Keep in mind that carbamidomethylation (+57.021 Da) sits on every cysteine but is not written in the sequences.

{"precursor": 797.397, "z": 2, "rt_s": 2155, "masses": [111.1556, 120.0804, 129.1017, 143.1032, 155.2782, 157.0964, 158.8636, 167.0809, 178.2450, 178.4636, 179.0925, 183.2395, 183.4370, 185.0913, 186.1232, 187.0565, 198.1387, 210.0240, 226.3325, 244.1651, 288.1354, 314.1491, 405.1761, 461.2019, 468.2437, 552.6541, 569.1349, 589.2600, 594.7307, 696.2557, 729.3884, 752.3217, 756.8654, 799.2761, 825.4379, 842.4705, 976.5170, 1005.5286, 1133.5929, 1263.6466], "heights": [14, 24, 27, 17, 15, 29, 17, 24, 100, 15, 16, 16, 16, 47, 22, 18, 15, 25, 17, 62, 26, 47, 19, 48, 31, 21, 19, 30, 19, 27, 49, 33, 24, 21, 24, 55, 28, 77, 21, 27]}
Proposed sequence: [Delta:H(2)C(2)]-ASFEQYLNGEGKPK (prob. 0.40)
Observed mass: 1592.779 Da
Annotated peaks: F immonium 120.08, y1-18 129.10, a2 157.10, b2-18 167.08, b2 185.09, GK internal 186.12, y2 244.17, b3-18 314.15, FEQ internal 405.18, b4 461.20, b5 589.26, y7 729.39, b6 752.32, y8-17 825.44, y8 842.47, y9 1005.53, y10 1133.59

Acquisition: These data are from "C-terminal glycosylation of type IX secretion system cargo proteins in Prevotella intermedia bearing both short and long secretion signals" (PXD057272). The sample under study is from Prevotella intermedia ATCC 25611 = DSM 20706. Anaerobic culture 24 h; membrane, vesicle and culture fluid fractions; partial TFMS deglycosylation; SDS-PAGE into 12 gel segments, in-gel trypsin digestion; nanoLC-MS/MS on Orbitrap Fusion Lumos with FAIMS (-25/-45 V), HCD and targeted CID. Digestion protease: trypsin. Instrument: Orbitrap Fusion Lumos (fragmentation by HCD).